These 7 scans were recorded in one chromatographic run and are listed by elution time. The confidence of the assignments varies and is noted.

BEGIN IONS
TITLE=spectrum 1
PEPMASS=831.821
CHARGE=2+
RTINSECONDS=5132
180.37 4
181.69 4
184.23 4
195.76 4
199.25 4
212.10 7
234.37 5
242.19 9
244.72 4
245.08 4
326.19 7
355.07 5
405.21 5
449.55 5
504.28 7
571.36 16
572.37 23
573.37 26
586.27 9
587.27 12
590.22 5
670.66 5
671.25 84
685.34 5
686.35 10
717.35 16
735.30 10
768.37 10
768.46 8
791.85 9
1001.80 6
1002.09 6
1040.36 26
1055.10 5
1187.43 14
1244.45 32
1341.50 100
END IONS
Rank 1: no peptide assigned

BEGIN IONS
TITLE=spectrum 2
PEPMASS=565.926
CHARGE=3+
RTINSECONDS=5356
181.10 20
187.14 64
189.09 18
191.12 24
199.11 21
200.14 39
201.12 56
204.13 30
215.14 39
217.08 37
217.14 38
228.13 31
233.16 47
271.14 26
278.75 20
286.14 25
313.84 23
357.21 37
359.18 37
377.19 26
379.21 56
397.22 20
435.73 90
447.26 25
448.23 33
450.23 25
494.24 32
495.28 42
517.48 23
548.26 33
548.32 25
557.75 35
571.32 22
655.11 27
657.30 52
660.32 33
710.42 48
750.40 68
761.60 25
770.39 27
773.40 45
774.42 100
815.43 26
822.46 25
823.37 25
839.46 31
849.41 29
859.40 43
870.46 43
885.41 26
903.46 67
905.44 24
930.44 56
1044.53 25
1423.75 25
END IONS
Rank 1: unassigned

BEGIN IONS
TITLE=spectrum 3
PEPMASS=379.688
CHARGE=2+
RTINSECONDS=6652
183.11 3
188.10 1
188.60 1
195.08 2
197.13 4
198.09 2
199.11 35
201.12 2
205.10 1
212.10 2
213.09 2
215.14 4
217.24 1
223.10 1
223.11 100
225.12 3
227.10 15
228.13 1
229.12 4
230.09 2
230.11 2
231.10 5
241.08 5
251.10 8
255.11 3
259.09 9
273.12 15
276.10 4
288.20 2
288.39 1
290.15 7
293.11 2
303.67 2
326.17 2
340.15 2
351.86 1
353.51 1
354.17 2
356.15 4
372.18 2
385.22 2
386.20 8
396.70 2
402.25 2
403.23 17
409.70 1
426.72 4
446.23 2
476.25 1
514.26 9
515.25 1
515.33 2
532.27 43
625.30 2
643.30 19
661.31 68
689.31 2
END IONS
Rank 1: not identified

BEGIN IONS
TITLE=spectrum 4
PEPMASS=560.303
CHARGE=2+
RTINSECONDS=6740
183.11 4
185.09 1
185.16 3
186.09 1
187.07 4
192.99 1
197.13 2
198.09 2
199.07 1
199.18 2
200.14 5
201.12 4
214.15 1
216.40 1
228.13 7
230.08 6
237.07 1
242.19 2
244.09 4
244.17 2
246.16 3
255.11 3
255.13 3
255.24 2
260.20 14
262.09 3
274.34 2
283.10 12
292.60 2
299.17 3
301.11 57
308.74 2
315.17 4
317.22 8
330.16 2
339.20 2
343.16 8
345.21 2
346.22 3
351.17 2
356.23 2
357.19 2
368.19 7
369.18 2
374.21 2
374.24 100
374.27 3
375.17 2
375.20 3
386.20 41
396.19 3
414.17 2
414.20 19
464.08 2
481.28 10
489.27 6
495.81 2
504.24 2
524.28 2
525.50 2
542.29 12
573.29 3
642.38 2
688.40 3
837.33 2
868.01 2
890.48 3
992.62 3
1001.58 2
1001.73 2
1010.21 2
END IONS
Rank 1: unassigned

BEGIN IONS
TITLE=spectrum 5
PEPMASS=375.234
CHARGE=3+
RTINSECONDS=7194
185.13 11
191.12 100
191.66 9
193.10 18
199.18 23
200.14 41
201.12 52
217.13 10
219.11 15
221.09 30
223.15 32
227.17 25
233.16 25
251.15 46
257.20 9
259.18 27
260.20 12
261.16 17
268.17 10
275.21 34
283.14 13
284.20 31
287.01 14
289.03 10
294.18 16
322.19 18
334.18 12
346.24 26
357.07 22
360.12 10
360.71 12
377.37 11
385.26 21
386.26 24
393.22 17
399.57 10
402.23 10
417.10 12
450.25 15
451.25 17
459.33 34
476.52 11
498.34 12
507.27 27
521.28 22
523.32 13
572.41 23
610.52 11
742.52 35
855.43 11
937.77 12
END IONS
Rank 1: AFYGLILAKK (0.95)
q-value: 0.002
Assignments: 191.12 a2 | 219.11 b2 | 257.20 y2-18 | 275.21 y2 | 284.20 int GLI | 334.18 int YGL | 346.24 y3 | 459.33 y4 | 572.41 y5 | 742.52 y7

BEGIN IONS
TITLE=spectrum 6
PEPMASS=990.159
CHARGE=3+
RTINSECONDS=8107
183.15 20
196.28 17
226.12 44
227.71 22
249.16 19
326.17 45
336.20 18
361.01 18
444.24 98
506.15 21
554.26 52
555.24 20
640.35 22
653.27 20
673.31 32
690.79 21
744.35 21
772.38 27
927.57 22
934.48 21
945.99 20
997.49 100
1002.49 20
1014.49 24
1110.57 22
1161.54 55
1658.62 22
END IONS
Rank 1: no confident match
Seems to contain ions of: TGGPPVPHAEAM(ox)PLDELGALPQVNDPAEK (3+), giving 444.24 y4 | 673.31 y6 | 772.38 y7 | 997.49 y9 | 1014.49 b11 | 1161.54 b12

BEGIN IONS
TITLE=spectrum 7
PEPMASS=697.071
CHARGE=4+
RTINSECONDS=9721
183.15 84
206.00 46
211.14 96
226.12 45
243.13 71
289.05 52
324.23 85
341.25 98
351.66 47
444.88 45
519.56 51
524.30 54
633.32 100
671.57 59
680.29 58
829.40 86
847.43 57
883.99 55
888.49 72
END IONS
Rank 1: unassigned

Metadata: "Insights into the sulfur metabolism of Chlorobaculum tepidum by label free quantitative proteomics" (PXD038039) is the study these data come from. The sample analysed here came from Chlorobaculum tepidum TLS. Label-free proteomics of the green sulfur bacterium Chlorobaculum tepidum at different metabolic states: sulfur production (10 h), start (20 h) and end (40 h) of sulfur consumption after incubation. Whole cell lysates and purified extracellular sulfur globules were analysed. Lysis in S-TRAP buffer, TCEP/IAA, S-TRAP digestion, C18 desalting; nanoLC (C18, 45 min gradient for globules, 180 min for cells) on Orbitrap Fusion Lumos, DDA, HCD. The sample: material: whole cell lysate; time: 40 hours post incubation. Peptides were produced with trypsin as the protease. Fragmentation by HCD.